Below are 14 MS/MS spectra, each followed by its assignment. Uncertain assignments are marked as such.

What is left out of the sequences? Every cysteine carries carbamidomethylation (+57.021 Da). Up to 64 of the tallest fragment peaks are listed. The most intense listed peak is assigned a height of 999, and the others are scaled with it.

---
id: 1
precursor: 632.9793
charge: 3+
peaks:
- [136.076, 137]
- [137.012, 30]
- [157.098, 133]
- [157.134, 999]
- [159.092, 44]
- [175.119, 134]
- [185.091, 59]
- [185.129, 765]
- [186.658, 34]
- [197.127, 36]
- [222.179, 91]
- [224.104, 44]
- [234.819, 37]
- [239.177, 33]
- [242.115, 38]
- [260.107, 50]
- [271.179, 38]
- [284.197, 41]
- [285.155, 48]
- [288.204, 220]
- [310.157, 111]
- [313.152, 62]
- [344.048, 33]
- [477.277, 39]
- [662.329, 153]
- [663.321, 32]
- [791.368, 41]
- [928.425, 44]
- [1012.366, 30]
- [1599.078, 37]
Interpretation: AIVPSGASTGQHEACE(me)LR, probability 0.40
Precursor neutral mass: 1895.916 Da
Fragment matches: 157.10 (internal PS-CO); 157.13 (a2); 175.12 (y1); 185.09 (internal PS); 185.13 (b2); 197.13 (internal VP); 224.10 (internal PSG-H2O); 242.12 (internal PSG); 271.18 (y2-NH3); 284.20 (b3); 288.20 (y2); 313.15 (internal PSGA); 662.33 (y5); 791.37 (y6); 928.43 (y7)

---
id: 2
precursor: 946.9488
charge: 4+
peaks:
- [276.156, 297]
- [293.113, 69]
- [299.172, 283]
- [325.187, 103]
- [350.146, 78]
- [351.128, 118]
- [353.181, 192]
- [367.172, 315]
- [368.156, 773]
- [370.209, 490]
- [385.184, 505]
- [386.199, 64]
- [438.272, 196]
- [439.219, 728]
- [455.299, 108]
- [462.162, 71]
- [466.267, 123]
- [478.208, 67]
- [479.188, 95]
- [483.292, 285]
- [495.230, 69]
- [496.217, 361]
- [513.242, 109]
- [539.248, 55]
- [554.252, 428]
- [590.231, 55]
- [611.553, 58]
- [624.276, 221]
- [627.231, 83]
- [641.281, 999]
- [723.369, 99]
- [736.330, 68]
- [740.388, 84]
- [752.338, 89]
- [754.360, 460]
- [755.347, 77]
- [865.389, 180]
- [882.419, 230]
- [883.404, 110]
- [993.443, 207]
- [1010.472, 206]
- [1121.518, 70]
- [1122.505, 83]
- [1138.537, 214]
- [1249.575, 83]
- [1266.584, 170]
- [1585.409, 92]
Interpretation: ALANIQEKPN(deam)GAGNDQQQQQQQQQQQQLSDYEK, probability 0.45; ALANIQEKPNGAGN(deam)DQQQQQQQQQQQQLSDYEK, probability 0.10; ALANIQEKPNGAGNDQQQQQQQQQQQQLSDYEK at M+1, probability 0.10
A deamidated peptide is hard to tell from a heavier isotope of the unmodified one.
Precursor neutral mass: 3783.766 Da
Fragment matches (top candidate): 276.16 (y2); 293.11 (internal YE); 299.17 (internal LAN); 353.18 (b4-NH3); 370.21 (b4); 385.18 (internal QQQ); 439.22 (y3); 455.30 (a5); 466.27 (b5-NH3); 483.29 (b5); 513.24 (internal QQQQ); 554.25 (y4); 641.28 (y5); 723.37 (b7-NH3); 740.39 (b7); 754.36 (y6); 865.39 (y7-NH3); 882.42 (y7); 993.44 (y8-NH3); 1010.47 (y8); 1121.52 (y9-NH3); 1138.54 (y9); 1249.58 (y10-NH3); 1266.58 (y10)

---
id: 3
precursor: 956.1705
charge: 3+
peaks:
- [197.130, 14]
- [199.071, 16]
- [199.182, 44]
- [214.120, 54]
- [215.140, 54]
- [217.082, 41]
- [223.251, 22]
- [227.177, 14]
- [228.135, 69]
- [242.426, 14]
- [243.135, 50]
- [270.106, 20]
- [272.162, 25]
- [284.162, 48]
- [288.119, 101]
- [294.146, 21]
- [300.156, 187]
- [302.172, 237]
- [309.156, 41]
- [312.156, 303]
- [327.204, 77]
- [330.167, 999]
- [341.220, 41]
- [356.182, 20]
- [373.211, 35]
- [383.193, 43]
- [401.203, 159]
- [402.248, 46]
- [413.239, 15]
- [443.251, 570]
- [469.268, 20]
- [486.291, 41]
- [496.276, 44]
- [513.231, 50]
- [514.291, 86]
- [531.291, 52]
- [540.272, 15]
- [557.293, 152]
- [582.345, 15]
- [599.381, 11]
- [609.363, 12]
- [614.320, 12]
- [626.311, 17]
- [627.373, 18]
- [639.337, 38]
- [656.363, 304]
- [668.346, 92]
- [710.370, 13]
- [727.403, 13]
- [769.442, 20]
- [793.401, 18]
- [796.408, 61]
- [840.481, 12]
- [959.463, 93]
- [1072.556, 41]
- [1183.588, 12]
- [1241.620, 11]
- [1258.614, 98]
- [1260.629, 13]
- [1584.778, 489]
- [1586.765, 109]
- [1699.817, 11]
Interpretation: (fo)-STLINVLTGELIPTQGEIYQHENIR, probability 0.85
Calculated mass: 2865.4872 Da; Backbone bonds with an ion: 14 of 24; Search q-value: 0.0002; Precursor neutral mass: 2865.490 Da
Fragment matches: 197.13 (internal TL-H2O); 199.07 (b2-H2O); 199.18 (internal LI-CO); 214.12 (internal NV); 215.14 (internal TL); 217.08 (b2); 227.18 (internal LI); 228.14 (internal IN); 243.14 (internal EL); 272.16 (internal LTG); 288.12 (internal TGE); 300.16 (internal GEL); 302.17 (a3); 312.16 (b3-H2O); 327.20 (internal INV); 330.17 (b3); 341.22 (internal LIN); 401.20 (internal LTGE); 402.25 (y3); 413.24 (internal GELI); 443.25 (b4); 513.23 (internal PTQGE); 531.29 (y4); 540.27 (b5-NH3); 557.29 (b5); 626.31 (internal PTQGEI); 639.34 (b6-NH3); 656.36 (b6); 668.35 (y5); 769.44 (b7); 796.41 (y6); 959.46 (y7); 1072.56 (y8); 1183.59 (y9-H2O); 1258.61 (y10); 1584.78 (y13)

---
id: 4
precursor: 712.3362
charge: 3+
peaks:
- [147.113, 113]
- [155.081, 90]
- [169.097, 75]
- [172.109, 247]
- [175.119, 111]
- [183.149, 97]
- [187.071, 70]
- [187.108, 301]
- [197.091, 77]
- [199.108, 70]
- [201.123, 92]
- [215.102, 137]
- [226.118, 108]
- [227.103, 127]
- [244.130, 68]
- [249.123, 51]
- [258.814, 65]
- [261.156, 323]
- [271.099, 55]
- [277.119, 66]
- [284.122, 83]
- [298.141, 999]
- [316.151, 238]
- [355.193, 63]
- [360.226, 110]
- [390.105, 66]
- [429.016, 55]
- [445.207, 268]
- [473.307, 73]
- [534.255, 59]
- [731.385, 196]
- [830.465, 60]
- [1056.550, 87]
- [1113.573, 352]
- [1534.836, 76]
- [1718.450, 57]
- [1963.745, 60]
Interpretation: (fo)-SVTFANDCVGPEVEEIVNK, probability 0.85
Calculated mass: 2133.9889 Da; Backbone bonds with an ion: 11 of 18; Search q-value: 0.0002; Precursor neutral mass: 2133.987 Da
Fragment matches: 147.11 (y1); 155.08 (internal GP); 187.11 (a2); 197.09 (b2-H2O); 199.11 (internal PE-CO); 201.12 (internal VT); 215.10 (b2); 227.10 (internal PE); 244.13 (y2-NH3); 249.12 (internal TF); 261.16 (y2); 284.12 (internal GPE); 298.14 (b3-H2O); 316.15 (b3); 360.23 (y3); 390.11 (internal NDC); 445.21 (b4-H2O); 473.31 (y4); 534.26 (b5); 731.39 (y6); 830.47 (y7); 1056.55 (y9); 1113.57 (y10)

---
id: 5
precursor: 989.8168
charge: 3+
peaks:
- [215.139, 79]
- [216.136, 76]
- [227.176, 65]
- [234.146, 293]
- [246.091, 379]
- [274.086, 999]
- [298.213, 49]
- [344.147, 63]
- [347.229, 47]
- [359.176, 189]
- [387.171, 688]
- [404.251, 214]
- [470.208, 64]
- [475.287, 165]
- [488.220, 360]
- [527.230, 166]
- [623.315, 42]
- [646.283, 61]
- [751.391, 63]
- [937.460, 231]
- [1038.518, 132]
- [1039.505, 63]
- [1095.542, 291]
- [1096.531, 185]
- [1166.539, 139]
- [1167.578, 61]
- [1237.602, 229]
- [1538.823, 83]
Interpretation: (fo)-NMITGTSQADCAILIIAAGTGEFEAGISK, probability 0.40
Precursor neutral mass: 2966.429 Da
Fragment matches: 215.14 (internal IT); 216.14 (y2-H2O); 227.18 (internal IL); 234.15 (y2); 246.09 (a2); 274.09 (b2); 298.21 (internal AIL); 347.23 (y3); 359.18 (a3); 387.17 (b3); 404.25 (y4); 470.21 (b4-H2O); 475.29 (y5); 488.22 (b4); 527.23 (b5-H2O); 646.28 (b6); 751.39 (y7); 937.46 (y9); 1038.52 (y10); 1095.54 (y11); 1237.60 (y13)

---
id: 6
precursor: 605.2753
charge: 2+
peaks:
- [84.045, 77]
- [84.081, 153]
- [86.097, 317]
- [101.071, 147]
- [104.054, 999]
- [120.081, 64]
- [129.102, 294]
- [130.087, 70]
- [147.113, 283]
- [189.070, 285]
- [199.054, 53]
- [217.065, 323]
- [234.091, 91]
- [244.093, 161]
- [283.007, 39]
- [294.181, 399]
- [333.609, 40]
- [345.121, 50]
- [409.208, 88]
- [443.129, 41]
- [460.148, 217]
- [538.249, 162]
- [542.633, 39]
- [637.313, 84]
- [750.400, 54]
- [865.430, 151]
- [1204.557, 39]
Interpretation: (fo)-GMQDLVEDFK, probability 0.85
Calculated mass: 1208.5383 Da; Backbone bonds with an ion: 8 of 9; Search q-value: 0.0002; Precursor neutral mass: 1208.536 Da
Fragment matches: 84.05 (Imm-E-H2O); 84.08 (Imm-K-NH3); 86.10 (Imm-L/I); 101.07 (Imm-Q); 104.05 (Imm-M); 120.08 (Imm-F); 129.10 (y1-H2O); 130.09 (y1-NH3); 147.11 (y1); 189.07 (a2); 199.05 (b2-H2O); 217.07 (b2); 244.09 (internal QD); 294.18 (y2); 345.12 (b3); 409.21 (y3); 460.15 (b4); 538.25 (y4); 637.31 (y5); 750.40 (y6); 865.43 (y7)

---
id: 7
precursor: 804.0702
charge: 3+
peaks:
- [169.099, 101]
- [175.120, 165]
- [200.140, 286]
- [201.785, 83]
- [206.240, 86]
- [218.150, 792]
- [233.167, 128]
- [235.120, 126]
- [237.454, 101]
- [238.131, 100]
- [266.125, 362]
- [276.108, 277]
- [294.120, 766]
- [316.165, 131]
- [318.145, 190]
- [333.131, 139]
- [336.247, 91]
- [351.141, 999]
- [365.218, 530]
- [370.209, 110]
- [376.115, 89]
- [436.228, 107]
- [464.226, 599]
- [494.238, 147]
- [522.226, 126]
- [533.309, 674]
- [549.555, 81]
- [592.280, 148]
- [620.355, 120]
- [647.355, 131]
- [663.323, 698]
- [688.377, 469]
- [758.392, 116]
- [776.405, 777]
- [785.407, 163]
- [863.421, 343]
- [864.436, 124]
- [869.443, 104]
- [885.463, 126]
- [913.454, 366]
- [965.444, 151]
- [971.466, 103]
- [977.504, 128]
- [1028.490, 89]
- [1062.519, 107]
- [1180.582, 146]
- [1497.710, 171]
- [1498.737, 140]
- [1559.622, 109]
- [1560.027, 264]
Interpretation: (fo)-QHGIQALHPGYGFLSENPAFAK, probability 0.90
Calculated mass: 2409.1866 Da; Backbone bonds with an ion: 13 of 21; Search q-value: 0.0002; Precursor neutral mass: 2409.189 Da
Fragment matches: 169.10 (internal PA); 200.14 (y2-H2O); 218.15 (y2); 235.12 (internal HP); 266.13 (a2); 276.11 (b2-H2O); 294.12 (b2); 316.17 (internal PAF); 318.15 (internal PGY); 333.13 (b3-H2O); 351.14 (b3); 365.22 (y3); 370.21 (internal GIQA); 436.23 (a4); 464.23 (b4); 533.31 (y5); 592.28 (b5); 647.36 (y6); 663.32 (b6); 758.39 (b7-H2O); 776.41 (b7); 863.42 (y8); 885.46 (a8); 913.45 (b8); 1180.58 (y11); 1497.71 (y14)

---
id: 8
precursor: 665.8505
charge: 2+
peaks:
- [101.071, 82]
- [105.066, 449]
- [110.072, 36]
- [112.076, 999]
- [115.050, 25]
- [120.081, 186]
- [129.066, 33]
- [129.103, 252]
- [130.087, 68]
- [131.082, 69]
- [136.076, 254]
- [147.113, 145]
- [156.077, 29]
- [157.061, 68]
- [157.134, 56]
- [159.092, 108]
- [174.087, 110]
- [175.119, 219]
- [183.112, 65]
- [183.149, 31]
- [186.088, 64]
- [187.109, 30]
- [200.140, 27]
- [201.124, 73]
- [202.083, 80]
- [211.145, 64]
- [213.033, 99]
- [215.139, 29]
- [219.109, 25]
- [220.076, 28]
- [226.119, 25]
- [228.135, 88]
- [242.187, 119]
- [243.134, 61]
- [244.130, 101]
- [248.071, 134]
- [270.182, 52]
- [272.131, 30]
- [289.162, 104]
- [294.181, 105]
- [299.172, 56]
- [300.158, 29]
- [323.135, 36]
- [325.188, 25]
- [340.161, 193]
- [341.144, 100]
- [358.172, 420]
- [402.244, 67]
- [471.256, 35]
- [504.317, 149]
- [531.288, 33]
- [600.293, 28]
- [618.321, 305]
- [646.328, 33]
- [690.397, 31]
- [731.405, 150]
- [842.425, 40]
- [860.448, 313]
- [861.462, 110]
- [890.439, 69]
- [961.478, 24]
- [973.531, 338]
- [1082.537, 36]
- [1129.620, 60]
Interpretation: NSK(fo)IEISELNR, probability 0.90
Calculated mass: 1329.6888 Da; Backbone bonds with an ion: 9 of 10; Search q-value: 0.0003; Precursor neutral mass: 1329.686 Da
Fragment matches: 174.09 (a2); 175.12 (y1); 202.08 (b2); 289.16 (y2); 340.16 (b3-H2O); 341.14 (b3-NH3); 358.17 (b3); 402.24 (y3); 471.26 (b4); 531.29 (y4); 600.29 (b5); 618.32 (y5); 731.41 (y6); 860.45 (y7); 973.53 (y8); 1129.62 (y9)

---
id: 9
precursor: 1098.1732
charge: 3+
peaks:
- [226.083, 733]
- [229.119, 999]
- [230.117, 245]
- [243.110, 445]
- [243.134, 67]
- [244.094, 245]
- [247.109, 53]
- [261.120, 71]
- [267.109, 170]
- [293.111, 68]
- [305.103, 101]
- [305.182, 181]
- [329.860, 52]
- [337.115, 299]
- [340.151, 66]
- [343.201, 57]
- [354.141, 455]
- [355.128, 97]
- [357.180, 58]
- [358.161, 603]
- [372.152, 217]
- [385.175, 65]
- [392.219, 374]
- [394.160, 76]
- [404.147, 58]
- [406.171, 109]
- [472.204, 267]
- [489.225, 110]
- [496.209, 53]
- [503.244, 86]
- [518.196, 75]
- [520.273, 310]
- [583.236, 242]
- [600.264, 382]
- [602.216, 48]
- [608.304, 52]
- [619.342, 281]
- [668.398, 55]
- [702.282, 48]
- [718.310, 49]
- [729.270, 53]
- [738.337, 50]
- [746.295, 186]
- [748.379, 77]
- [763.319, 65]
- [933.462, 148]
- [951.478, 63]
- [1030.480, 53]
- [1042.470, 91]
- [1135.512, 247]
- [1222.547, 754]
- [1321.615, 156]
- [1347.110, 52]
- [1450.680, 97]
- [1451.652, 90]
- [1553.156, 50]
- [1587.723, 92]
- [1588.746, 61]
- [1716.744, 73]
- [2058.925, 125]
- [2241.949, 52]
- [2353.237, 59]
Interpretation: DIENQYETQITQIEHEVSSS(fo)GQEVQSSAK, probability 0.70; DIENQYETQITQIEHEVSS(fo)SGQEVQSSAK, probability 0.20
The site of the modification is ambiguous.
Precursor neutral mass: 3291.498 Da
Fragment matches (top candidate): 226.08 (internal EN-H2O); 229.12 (b2); 243.11 (internal NQ); 243.13 (internal IE); 244.09 (internal EN); 267.11 (internal EH); 293.11 (internal YE); 305.18 (y3); 340.15 (b3-H2O); 354.14 (internal ENQ-H2O); 358.16 (b3); 372.15 (internal ENQ); 392.22 (y4); 394.16 (internal YET); 406.17 (internal NQY); 472.20 (b4); 503.24 (y5-NH3); 520.27 (y5); 583.24 (b5-NH3); 600.26 (b5); 619.34 (y6); 746.30 (b6-NH3); 748.38 (y7); 763.32 (b6); 933.46 (y9); 1030.48 (y10-H2O); 1135.51 (y11); 1222.55 (y12); 1321.62 (y13); 1347.11 (y24(2+)); 1450.68 (y14); 1587.72 (y15); 1716.74 (y16); 2058.93 (y19)

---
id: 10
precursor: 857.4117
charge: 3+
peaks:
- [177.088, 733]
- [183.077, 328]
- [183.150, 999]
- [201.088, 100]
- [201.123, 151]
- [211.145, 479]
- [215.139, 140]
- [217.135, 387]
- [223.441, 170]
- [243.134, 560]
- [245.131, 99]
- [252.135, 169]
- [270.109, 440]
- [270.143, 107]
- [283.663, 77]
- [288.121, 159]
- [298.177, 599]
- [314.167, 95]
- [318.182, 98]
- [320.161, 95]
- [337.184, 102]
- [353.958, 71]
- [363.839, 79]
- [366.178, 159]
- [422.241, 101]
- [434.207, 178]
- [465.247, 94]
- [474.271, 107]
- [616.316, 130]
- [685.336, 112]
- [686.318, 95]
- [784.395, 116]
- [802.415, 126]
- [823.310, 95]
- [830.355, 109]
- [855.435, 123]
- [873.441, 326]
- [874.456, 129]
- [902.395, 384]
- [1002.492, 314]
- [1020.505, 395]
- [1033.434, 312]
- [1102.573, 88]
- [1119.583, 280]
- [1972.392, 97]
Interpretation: VGYNPATVAFVPISGFNGDNMLEAS, probability 0.90
Calculated mass: 2569.2159 Da; Backbone bonds with an ion: 7 of 24; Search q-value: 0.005; Precursor neutral mass: 2569.213 Da
Fragment matches: 177.09 (y2); 288.12 (y3-H2O); 298.18 (internal PIS); 318.18 (internal VAF); 320.16 (b3); 434.21 (b4); 685.34 (b7-H2O); 686.32 (b7-NH3); 784.40 (b8-H2O); 802.42 (b8); 855.44 (b9-H2O); 873.44 (b9); 1002.49 (b10-H2O); 1020.51 (b10); 1102.57 (b11-NH3); 1119.58 (b11)

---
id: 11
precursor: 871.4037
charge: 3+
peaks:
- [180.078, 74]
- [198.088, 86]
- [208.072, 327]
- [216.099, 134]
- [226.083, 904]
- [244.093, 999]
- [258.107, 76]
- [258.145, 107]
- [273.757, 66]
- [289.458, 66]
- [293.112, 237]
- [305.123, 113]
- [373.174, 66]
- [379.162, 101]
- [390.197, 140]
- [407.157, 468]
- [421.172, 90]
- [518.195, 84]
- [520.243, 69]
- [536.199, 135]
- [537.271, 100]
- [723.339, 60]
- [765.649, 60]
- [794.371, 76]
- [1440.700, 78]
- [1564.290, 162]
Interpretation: (fo)-SQYEQLAEQNRKDAEAWFNEK, probability 0.40
Precursor neutral mass: 2611.189 Da
Fragment matches: 216.10 (a2); 226.08 (b2-H2O); 244.09 (b2); 258.11 (internal EQ); 258.15 (y2-H2O); 293.11 (internal YE); 373.17 (y3-NH3); 379.16 (a3); 390.20 (y3); 407.16 (b3); 421.17 (internal QYE); 518.20 (b4-H2O); 520.24 (y4-NH3); 536.20 (b4); 537.27 (y4); 723.34 (y5); 794.37 (y6)

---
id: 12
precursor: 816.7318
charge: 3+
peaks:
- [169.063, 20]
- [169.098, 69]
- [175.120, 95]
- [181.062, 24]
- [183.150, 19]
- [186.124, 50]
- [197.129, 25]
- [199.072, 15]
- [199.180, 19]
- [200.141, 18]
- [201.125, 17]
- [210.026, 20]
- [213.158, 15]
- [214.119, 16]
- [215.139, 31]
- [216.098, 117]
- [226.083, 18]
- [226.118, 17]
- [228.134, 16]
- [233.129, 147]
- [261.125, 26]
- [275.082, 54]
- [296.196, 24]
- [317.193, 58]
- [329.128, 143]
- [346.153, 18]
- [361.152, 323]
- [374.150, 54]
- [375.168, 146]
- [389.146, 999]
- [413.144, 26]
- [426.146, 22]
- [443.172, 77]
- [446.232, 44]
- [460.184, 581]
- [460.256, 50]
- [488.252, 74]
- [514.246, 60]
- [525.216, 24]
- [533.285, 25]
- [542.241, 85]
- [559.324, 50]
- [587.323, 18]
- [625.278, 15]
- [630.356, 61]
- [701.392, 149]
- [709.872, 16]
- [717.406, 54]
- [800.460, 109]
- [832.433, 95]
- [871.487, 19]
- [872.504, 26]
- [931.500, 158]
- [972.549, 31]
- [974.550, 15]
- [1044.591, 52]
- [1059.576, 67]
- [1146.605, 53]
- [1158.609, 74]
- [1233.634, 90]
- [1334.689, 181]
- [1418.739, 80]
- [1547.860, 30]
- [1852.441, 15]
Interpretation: AN(-nh3)GYAIPACNVTSSSTAVAALEAAR, probability 0.70
Precursor neutral mass: 2447.174 Da
Fragment matches: 169.06 (b2); 169.10 (internal PA); 175.12 (y1); 186.12 (internal NV-CO); 201.13 (internal VT); 214.12 (internal NV); 226.08 (b3); 275.08 (internal CN); 317.19 (y3); 329.13 (internal PAC); 361.15 (a4); 374.15 (internal CNV); 389.15 (b4); 443.17 (internal PACN); 446.23 (y4); 460.18 (b5); 542.24 (internal PACNV); 559.32 (y5); 630.36 (y6); 701.39 (y7); 800.46 (y8); 871.49 (y9); 972.55 (y10); 1059.58 (y11); 1146.61 (y12); 1233.63 (y13); 1334.69 (y14)

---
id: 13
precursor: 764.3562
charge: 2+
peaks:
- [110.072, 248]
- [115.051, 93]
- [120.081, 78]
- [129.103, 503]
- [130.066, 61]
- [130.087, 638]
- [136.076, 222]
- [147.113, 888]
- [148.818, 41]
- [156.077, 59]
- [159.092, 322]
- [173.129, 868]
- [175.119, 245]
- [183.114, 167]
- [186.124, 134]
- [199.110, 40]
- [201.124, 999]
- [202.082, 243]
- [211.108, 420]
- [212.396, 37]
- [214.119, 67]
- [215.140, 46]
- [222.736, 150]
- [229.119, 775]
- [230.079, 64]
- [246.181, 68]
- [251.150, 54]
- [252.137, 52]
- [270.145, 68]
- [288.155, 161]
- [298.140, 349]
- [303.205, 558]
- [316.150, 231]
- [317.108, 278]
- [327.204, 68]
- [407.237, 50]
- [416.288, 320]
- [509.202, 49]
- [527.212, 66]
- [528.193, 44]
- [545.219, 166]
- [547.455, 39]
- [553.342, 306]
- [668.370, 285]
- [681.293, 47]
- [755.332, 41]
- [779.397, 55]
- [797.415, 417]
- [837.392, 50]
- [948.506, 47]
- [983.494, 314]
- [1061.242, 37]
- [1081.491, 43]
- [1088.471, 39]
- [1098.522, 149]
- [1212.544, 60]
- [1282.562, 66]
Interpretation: (fo)-SLSNDWEDHLGVK, probability 0.85
Calculated mass: 1526.7001 Da; Backbone bonds with an ion: 11 of 12; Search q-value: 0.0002; Precursor neutral mass: 1526.698 Da
Fragment matches: 110.07 (Imm-H); 129.10 (y1-H2O); 130.09 (y1-NH3); 147.11 (y1); 159.09 (Imm-W); 201.12 (a2); 202.08 (internal SN); 211.11 (b2-H2O); 229.12 (b2); 230.08 (internal ND); 246.18 (y2); 251.15 (internal HL); 288.16 (a3); 298.14 (b3-H2O); 303.21 (y3); 316.15 (b3); 317.11 (internal SND); 407.24 (internal HLGV); 416.29 (y4); 527.21 (b5-H2O); 528.19 (b5-NH3); 545.22 (b5); 553.34 (y5); 668.37 (y6); 779.40 (y7-H2O); 797.42 (y7); 983.49 (y8); 1081.49 (y9-NH3); 1098.52 (y9); 1282.56 (y11-NH3)

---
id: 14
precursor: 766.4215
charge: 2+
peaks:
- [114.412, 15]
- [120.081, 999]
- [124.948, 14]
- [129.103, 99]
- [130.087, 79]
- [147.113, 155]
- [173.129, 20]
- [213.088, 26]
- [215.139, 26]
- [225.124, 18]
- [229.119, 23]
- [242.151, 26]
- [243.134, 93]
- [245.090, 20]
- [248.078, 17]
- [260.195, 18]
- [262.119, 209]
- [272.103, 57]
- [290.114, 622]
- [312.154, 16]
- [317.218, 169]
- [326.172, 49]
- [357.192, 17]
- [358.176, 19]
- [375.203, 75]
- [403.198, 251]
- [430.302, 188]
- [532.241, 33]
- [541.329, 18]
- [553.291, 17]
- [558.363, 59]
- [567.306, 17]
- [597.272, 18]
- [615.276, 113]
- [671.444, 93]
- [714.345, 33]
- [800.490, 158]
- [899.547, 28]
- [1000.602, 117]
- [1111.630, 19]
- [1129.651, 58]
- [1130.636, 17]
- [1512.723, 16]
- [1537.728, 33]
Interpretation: (fo)-NFLETVELQIGLK, probability 0.85
Calculated mass: 1530.8294 Da; Backbone bonds with an ion: 11 of 12; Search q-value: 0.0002; Precursor neutral mass: 1530.828 Da
Fragment matches: 120.08 (Imm-F); 129.10 (y1-H2O); 130.09 (y1-NH3); 147.11 (y1); 215.14 (internal LE-CO); 225.12 (internal LE-H2O); 229.12 (internal VE); 242.15 (internal LQ); 243.13 (internal LE); 260.20 (y2); 262.12 (a2); 272.10 (b2-H2O); 290.11 (b2); 317.22 (y3); 375.20 (a3); 403.20 (b3); 430.30 (y4); 532.24 (b4); 541.33 (y5-NH3); 558.36 (y5); 615.28 (b5-H2O); 671.44 (y6); 714.35 (b6-H2O); 800.49 (y7); 899.55 (y8); 1000.60 (y9); 1111.63 (y10-H2O); 1129.65 (y10)

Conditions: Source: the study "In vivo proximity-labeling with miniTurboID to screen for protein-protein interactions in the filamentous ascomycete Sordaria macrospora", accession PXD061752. Material from Sordaria macrospora was analysed. Protease: trypsin. Which instrument? Q Exactive HF. The peak lists were processed by MaxQuant, which moves fragments of known charge to their 1+ m/z.